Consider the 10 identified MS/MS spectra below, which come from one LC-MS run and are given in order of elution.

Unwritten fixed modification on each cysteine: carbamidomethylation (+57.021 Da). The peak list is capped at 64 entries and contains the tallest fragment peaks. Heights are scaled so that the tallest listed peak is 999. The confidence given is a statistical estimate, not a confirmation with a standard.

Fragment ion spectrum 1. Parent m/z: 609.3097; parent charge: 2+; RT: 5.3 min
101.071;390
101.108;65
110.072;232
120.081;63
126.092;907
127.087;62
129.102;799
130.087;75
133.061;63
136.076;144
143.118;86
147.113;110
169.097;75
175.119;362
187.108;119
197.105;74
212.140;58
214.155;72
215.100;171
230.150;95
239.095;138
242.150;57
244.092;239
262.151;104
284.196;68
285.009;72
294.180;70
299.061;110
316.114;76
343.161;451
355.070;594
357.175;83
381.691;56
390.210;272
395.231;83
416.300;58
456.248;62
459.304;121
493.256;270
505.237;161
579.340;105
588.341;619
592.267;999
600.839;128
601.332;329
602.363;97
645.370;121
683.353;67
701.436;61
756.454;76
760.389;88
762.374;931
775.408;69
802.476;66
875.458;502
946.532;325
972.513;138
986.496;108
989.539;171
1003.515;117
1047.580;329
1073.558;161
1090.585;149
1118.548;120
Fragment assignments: y1 175.119, y2 262.151, y3 390.210, y4 505.237, y5 592.267, y6 762.374, y6++ 381.691, y7 875.458, y8 1003.515, y9 1118.548, b2 215.100, b3 343.161, b4 456.248, y8-NH3 986.496, y8-H2O++ 493.256, a2 187.108, internal DQL 357.175, immonium Q 101.071, immonium K(ac)-NH3 126.092, immonium K(ac) 143.118
Leading candidate: VDQLK[Acetyl]SDQSR
Probability correct: 99%
Competing matches: nothing close

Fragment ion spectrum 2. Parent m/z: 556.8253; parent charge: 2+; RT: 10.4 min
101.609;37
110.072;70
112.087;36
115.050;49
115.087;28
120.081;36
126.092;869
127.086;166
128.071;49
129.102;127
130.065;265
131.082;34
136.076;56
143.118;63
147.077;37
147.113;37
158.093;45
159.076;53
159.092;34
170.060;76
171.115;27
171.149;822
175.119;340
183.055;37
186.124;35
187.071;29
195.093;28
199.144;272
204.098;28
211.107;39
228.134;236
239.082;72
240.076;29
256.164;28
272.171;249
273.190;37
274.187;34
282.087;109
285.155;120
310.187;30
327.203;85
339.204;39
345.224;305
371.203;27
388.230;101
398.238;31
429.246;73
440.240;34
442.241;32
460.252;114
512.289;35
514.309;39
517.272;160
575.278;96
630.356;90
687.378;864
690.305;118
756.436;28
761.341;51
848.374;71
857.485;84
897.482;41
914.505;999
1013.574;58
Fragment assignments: y1 175.119, y2 274.187, y3 388.230, y4 517.272, y5 630.356, y6 687.378, y7 857.485, y7++ 429.246, y8 914.505, y9 1013.574, b2 199.144, b3 256.164, y1-NH3 158.093, y3-NH3 371.203, y8-NH3 897.482, a2 171.149, internal GK[Acetyl] 228.134, internal GK[Acetyl]G 285.155, internal VGK[Acetyl] 327.203, internal GK[Acetyl]GI 398.238, immonium R-NH3 112.087, immonium K(ac)-NH3 126.092, immonium K(ac) 143.118
Leading candidate: VVGK[Acetyl]GIENVR
Probability correct: 99%
Competing matches: nothing close

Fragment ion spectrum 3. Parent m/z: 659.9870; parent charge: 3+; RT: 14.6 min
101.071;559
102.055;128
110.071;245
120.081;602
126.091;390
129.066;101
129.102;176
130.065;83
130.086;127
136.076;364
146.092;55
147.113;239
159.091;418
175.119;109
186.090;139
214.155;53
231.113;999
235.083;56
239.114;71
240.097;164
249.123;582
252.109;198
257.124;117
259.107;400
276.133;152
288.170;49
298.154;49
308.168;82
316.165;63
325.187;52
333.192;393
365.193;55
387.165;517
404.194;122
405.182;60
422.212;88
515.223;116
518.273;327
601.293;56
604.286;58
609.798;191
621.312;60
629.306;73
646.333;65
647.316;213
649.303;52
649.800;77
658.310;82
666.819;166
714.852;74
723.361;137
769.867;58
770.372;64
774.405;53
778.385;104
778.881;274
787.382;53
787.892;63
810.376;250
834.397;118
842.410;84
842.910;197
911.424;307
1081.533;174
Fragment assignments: y1 147.113, y2 333.192, y4 518.273, y5 647.316, y6 810.376, y7 911.424, y8 1081.533, y9++ 609.798, y10++ 666.819, y11++ 723.361, y1-H2O 129.102, y1-NH3 130.086, y2-NH3 316.165, y5-H2O 629.306, y10-NH3++ 658.310, y11-NH3++ 714.852, y12-H2O++ 778.385, y12-NH3++ 778.881, y13-H2O++ 842.410, y13-NH3++ 842.910, b2-H2O 259.107, b3-H2O 387.165, b4-H2O 515.223, a1 102.055, a2 249.123, internal NH 252.109, internal QQ 257.124, internal FQ 276.133, internal INH 365.193, internal FQQ 404.194, internal NHK[Acetyl] 422.212, immonium Q 101.071, immonium H 110.071, immonium F 120.081, immonium K(ac)-NH3 126.091, immonium Y 136.076, immonium W 159.091
Leading candidate: EFQQINHK[Acetyl]TYEGQWK
Probability correct: 99%
Competing matches: nothing close

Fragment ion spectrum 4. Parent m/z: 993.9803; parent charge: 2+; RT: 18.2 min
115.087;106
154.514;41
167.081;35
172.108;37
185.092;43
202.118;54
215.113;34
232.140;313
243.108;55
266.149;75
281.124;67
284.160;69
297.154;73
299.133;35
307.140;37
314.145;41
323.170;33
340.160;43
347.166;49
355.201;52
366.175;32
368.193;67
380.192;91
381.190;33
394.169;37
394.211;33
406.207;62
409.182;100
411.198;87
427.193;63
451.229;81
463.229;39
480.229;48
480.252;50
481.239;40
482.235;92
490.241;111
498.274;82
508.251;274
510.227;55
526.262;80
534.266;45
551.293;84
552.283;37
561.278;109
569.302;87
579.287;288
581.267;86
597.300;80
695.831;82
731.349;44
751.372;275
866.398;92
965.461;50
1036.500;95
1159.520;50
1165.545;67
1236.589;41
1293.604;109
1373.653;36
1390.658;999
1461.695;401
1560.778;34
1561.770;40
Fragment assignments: y2 232.140, y3 347.166, y4 510.227, y5 581.267, y7 866.398, y8 965.461, y9 1036.500, y10 1165.545, y12 1293.604, y13 1390.658, y13++ 695.831, y14 1461.695, y14++ 731.349, b4 243.108, b5 340.160, b6 427.193, b7 526.262, b8 597.300, b10 751.372, b15 1236.589, y2-NH3 215.113, b6-H2O 409.182, b7-H2O 508.251, b8-H2O 579.287, a8 569.302, internal PS-H2O 167.081, internal PS 185.092, internal PSV-H2O 266.149, internal PSV 284.160, internal APGA 297.154, internal GGPS 299.133
Leading candidate: GAGGPSVAPGAEAVDK[Acetyl]AYDGR
Probability correct: 99%
Competing matches: nothing close

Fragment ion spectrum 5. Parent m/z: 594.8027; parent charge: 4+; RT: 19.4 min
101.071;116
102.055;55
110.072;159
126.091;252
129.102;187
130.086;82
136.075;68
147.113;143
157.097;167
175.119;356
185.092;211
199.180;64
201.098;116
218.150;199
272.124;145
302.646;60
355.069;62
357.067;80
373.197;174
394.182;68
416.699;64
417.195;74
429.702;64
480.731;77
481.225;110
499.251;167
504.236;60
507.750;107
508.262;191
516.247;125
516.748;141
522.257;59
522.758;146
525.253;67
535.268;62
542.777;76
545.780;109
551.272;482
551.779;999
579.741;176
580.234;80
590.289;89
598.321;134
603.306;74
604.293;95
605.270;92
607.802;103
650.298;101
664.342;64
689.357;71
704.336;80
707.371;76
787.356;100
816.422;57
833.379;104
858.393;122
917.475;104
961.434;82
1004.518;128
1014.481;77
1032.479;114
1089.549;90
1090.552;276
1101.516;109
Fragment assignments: y1 147.113, y2 218.150, y5 535.268, y6 650.298, y7 787.356, y7++ 394.182, y8 858.393, y8++ 429.702, y10 1014.481, y10++ 507.750, y11 1101.516, y12++ 607.802, y13++ 664.342, b9++ 525.253, y1-H2O 129.102, y1-NH3 130.086, y4-NH3 417.195, b5-NH3 605.270, b5-H2O++ 302.646, b6-NH3 704.336, b7-NH3 833.379, b7-H2O++ 416.699, b8-NH3 961.434, b8-H2O++ 480.731, b8-NH3++ 481.225, b9-NH3 1032.479, b9-H2O++ 516.247, a1 101.071, internal GV 157.097, immonium E 102.055, immonium H 110.072, immonium K(ac)-NH3 126.091, b9-H2O++ 13C 516.748
Leading candidate: QGEK[Acetyl]HVEQALISGVAHDTSEAK
Probability correct: 90%
Competing matches: nothing close

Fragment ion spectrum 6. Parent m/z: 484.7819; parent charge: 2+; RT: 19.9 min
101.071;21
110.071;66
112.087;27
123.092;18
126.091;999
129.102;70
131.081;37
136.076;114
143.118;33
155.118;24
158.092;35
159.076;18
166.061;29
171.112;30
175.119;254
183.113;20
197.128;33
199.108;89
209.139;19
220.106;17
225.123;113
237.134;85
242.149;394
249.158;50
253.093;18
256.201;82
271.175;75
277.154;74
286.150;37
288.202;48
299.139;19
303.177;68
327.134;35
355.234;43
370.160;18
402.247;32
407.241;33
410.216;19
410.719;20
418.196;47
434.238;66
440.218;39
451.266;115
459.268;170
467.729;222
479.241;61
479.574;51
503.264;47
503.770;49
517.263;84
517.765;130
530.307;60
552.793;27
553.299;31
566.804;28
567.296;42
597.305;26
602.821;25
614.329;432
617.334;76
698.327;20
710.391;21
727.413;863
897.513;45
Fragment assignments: y1 175.119, y2 288.202, y3 451.266, y4 614.329, y5 727.413, y6 897.513, b2 242.149, b3 355.234, y1-NH3 158.092, y2-NH3 271.175, y3-NH3 434.238, y4-NH3 597.305, y5-NH3 710.391, b2-NH3 225.123, internal LY-CO 249.158, internal LY 277.154, internal YY-CO 299.139, internal YY 327.134, internal LYY 440.218, internal LYYL 553.299, immonium R-NH3 112.087, immonium K(ac)-NH3 126.091, immonium Y 136.076, immonium K(ac) 143.118
Leading candidate: AK[Acetyl]LYYLR
Probability correct: 99%
Competing matches: nothing close

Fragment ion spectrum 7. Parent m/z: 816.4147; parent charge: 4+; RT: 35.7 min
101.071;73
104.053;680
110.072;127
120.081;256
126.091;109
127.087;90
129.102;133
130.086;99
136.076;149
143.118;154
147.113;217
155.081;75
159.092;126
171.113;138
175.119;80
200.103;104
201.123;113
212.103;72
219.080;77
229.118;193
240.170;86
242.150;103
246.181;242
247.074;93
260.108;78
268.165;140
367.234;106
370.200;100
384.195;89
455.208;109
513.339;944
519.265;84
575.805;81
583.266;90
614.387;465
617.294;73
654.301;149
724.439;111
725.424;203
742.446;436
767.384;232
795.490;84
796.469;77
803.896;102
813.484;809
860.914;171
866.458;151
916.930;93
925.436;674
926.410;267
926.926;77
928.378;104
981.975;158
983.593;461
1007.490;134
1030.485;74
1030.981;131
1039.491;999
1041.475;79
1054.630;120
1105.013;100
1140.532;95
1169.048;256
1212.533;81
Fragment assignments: y1 147.113, y2 246.181, y5 513.339, y6 614.387, y7 742.446, y8 813.484, y10 983.593, y11 1054.630, b3 455.208, b4 583.266, b5 654.301, b6 767.384, b6++ 384.195, b7 866.458, b9++ 519.265, b10++ 575.805, b14++ 803.896, b15++ 860.914, b16++ 925.436, b16+++ 617.294, b17++ 981.975, b18++ 1039.491, b19++ 1105.013, b20++ 1140.532, b21++ 1169.048, y1-H2O 129.102, y1-NH3 130.086, y7-H2O 724.439, y7-NH3 725.424, b16-NH3++ 916.930, b18-H2O++ 1030.485, b18-NH3++ 1030.981, internal PG-CO 127.087, internal PG 155.081, internal IG 171.113, internal QA 200.103, internal ID-CO 201.123, internal DM-CO 219.080, internal ID 229.118, internal AGL 242.150, internal DM 247.074, internal MAG 260.108, internal PGI 268.165, internal PGIV 367.234, immonium Q 101.071, immonium M 104.053, immonium H 110.072, immonium F 120.081, immonium K(ac)-NH3 126.091, immonium K(ac) 143.118
Leading candidate: M[Oxidation]K[Acetyl]HQAIVGNIGHFDNEIDMAGLAQTPGIVK
Probability correct: 98%
Competing matches: nothing close

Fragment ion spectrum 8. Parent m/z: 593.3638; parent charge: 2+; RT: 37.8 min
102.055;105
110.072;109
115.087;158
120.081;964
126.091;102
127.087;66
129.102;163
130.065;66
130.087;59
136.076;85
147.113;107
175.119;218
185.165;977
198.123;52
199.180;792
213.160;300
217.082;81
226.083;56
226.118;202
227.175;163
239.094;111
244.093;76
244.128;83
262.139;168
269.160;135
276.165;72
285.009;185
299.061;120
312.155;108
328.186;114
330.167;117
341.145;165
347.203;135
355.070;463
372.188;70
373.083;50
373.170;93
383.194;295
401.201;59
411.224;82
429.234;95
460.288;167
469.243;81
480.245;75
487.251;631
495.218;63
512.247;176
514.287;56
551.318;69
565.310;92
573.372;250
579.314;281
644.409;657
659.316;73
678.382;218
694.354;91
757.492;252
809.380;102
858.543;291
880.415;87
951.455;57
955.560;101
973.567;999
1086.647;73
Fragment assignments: y1 175.119, y2 276.165, y3 347.203, y4 460.288, y5 573.372, y6 644.409, y7 757.492, y8 858.543, y9 973.567, y10 1086.647, b2 213.160, b3 328.186, b4 429.234, y9-H2O 955.560, b4-H2O 411.224, a2 185.165, internal IDT-H2O 312.155, internal IDT 330.167, internal DTLA 401.201
Leading candidate: VIDTLALLATR
Probability correct: 99%
Competing matches: nothing close

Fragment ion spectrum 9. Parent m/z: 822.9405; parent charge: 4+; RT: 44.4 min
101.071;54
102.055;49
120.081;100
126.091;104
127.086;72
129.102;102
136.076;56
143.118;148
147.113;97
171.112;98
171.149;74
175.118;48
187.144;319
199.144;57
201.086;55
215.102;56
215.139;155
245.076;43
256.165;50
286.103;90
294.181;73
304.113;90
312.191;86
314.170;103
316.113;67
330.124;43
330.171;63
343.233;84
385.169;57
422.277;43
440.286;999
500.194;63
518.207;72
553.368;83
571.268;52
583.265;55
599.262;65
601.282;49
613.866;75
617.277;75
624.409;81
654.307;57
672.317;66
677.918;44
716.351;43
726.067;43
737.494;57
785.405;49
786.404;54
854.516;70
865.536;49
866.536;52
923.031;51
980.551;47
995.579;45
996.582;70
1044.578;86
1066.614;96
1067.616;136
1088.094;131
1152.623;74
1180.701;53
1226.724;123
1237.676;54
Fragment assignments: y1 175.118, y5++ 294.181, y7 854.516, y10 1226.724, y10++ 613.866, y11++ 677.918, y14++ 865.536, y15++ 923.031, y16++ 980.551, y18++ 1044.578, y19++ 1088.094, y20++ 1152.623, y22++ 1237.676, b3 304.113, b5 518.207, b6 617.277, b7 716.351, b3-H2O 286.103, b4-H2O 385.169, b5-H2O 500.194, b6-H2O 599.262, internal VVG 256.165, internal VDV 314.170, immonium E 102.055, immonium F 120.081, immonium K(ac)-NH3 126.091, immonium Y 136.076, immonium K(ac) 143.118
Leading candidate: SDTVDVVVGLESGADDYIVKPFKPK[Acetyl]ELVAR
Probability correct: 90%
Competing matches: SDTVDVVVGLESGADDYIVKPFK[Acetyl]PKELVAR 10%

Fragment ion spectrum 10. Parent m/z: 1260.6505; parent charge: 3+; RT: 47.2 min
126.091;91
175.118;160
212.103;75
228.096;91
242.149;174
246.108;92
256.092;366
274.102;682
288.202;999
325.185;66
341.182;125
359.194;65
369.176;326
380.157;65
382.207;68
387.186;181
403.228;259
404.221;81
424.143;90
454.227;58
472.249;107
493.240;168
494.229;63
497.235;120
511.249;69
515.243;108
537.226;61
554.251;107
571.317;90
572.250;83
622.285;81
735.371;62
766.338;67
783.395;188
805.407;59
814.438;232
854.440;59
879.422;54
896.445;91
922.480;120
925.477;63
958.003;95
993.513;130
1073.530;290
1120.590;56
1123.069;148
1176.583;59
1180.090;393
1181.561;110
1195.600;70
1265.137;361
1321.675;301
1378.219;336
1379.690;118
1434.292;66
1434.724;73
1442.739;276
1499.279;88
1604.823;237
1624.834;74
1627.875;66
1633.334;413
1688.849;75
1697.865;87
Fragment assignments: y1 175.118, y2 288.202, y3 403.228, y7 805.407, y12 1176.583, y16 1627.875, y16++ 814.438, y18++ 922.480, y19++ 958.003, y20++ 993.513, y21++ 1073.530, y22++ 1123.069, y23++ 1180.090, y24++ 1265.137, y25++ 1321.675, y26++ 1378.219, y27++ 1442.739, y28++ 1499.279, y30++ 1604.823, y31++ 1633.334, b3 274.102, b4 387.186, b5 515.243, b9 896.445, y9-H2O++ 472.249, y31-NH3++ 1624.834, y32-NH3++ 1688.849, b3-H2O 256.092, b4-H2O 369.176, b5-H2O 497.235, b6-H2O 554.251, b8-NH3 766.338, b9-NH3 879.422, a3 246.108, a4 359.194, internal PN 212.103, internal LQ 242.149, internal PNL 325.185, internal GPNL 382.207, internal PNLE 454.227, immonium K(ac)-NH3 126.091
Leading candidate: DGTLQGPNLELLK[Acetyl]NVCAATDRPVVASGGVSSLDDLR
Probability correct: 99%
Competing matches: nothing close

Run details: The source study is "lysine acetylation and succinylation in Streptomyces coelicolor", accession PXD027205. The sample analysed here came from Streptomyces coelicolor. The study maps lysine acetylation and succinylation in Streptomyces coelicolor and tests how deleting the sirtuin-type deacylases CobB1 and CobB2 changes them. Wild type was profiled for the acetylome, and wild type, ∆SccobB1 and ∆SccobB2 were quantified in three biological replicates after antibody enrichment of acetylated or succinylated peptides. The sample: strain: M145; material: mycelium cells; medium: TSB with 50 mM glucose; time: log phase, 2 days. Peptides were produced with trypsin as the protease. The instrument was Q Exactive HF-X, and the fragmentation method was HCD.